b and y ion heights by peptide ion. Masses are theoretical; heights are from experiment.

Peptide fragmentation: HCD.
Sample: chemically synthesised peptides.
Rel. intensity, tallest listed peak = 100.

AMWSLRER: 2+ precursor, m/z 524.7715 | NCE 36
175.119 100 y1
203.085 24 b2
287.177 8 y4 2+
304.162 21 y2
330.693 14 y5 2+
389.164 6 b3
423.733 71 y6 2+
460.263 8 y3
476.196 8 b4
489.253 53 y7 2+
573.347 3 y4
660.379 38 y5
745.381 23 b6
846.458 59 y6
874.424 29 b7

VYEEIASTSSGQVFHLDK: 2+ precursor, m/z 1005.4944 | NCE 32
147.113 8 y1
262.140 21 y2
263.139 91 b2
375.224 24 y3
392.182 60 b3
512.283 62 y4
521.224 88 b4
609.809 2 y11 2+
634.308 16 b5
653.325 3 y12 2+
659.351 55 y5
688.844 6 y13 2+
705.345 10 b6
745.386 4 y14 2+
758.420 19 y6
792.377 3 b7
809.907 4 y15 2+
874.429 4 y16 2+
874.928 2 b16 2+
886.478 5 y7
932.442 3 b17 2+
943.500 24 y8
955.960 2 y17 2+
1030.532 29 y9
1117.564 46 y10
1218.611 42 y11
1305.643 89 y12
1351.638 2 b13
1376.680 100 y13
1489.765 24 y14
1618.807 9 y15
1635.765 2 b15
1747.850 6 y16
1748.849 6 b16

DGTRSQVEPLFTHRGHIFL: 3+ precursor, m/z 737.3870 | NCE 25
132.102 7 y1
279.170 45 y2
372.685 7 b7 2+
392.254 4 y3
437.207 23 b8 2+
440.251 12 y7 2+
485.733 32 b9 2+
490.775 12 y8 2+
542.275 14 b10 2+
564.309 23 y9 2+
586.335 7 y5
615.809 12 b11 2+
620.851 4 y10 2+
666.333 9 b12 2+
669.378 68 y11 2+
733.899 5 y12 2+
734.863 9 b13 2+
742.436 14 y6
744.363 23 b7
812.913 21 b14 2+
841.424 12 b15 2+
873.406 75 b8
879.495 21 y7
909.953 100 b16 2+
966.495 46 b17 2+
980.542 25 y8
1083.543 23 b10
1127.611 21 y9
1337.748 7 y11

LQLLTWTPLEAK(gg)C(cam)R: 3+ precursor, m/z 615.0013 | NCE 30
175.119 2 y1
242.150 60 b2
324.666 2 y4 2+
335.150 7 y2
355.234 22 b3
389.187 7 y5 2+
445.729 2 y6 2+
468.318 3 b4
494.256 67 y7 2+
544.779 16 y8 2+
569.366 5 b5
577.287 10 y3
637.819 4 y9 2+
648.325 26 y4
688.343 5 y10 2+
744.885 4 y11 2+
755.445 2 b6
777.367 38 y5
801.427 4 y12 2+
856.493 5 b7
890.451 13 y6
987.504 100 y7
1088.552 21 y8
1274.631 4 y9
1375.679 2 y10

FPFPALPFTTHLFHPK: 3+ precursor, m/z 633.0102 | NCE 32
147.113 6 y1
244.166 57 y2
245.128 85 b2
381.224 11 y3
389.722 10 y6 2+
392.197 19 b3
440.245 4 y7 2+
490.769 5 y8 2+
528.293 11 y4
560.287 4 b5
564.303 4 y9 2+
612.830 100 y10 2+
628.827 6 b11 2+
641.377 16 y5
669.372 35 y11 2+
673.371 14 b6
685.369 4 b12 2+
704.890 14 y12 2+
753.417 100 y13 2+
758.903 2 b13 2+
778.436 16 y6
826.951 22 y14 2+
875.477 3 y15 2+
879.484 11 y7
917.492 3 b8
980.531 13 y8
1119.587 3 b10
1127.600 8 y9
1224.652 88 y10
1337.736 4 y11
1408.774 3 y12

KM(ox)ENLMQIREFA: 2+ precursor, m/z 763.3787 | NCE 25
522.267 100 y4
718.855 100 b11 2+
894.450 100 y7
1250.620 50 y10